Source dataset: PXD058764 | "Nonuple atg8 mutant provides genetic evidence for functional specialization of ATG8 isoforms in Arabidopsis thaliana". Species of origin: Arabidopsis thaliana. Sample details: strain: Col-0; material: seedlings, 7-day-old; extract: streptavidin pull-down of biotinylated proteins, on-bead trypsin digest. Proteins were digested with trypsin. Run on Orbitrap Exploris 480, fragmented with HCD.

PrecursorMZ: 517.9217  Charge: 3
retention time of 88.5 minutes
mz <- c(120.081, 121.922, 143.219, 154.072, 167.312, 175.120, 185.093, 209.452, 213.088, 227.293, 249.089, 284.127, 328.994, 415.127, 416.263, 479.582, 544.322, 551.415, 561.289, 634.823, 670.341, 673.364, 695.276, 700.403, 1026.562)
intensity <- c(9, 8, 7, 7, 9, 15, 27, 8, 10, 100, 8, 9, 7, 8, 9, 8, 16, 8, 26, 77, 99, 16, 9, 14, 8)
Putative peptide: unassigned